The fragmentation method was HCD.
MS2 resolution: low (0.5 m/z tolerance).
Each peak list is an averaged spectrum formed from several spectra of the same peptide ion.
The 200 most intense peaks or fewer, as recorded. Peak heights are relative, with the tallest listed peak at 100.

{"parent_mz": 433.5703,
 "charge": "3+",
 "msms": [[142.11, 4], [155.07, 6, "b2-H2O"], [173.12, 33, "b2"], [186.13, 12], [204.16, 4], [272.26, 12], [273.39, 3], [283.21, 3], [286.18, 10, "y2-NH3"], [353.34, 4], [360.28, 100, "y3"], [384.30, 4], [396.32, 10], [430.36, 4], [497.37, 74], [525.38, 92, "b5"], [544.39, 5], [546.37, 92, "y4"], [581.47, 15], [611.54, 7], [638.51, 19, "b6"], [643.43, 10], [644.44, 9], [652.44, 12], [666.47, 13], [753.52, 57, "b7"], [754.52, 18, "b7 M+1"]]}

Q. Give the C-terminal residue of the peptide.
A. Arginine, symbol R.

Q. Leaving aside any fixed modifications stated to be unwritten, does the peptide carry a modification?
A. No, nothing to report.

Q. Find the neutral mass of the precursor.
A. Using (m/z − 1.00728) × 3, the mass is 1297.689 Da.

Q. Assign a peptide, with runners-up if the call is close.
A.
1) TARPVLDWGQR, probability 0.99

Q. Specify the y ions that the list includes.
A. y3 and y4.

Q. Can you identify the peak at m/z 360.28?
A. The ion y3 accounts for m/z 360.28: the last 3 residues (GQR), charge 1+.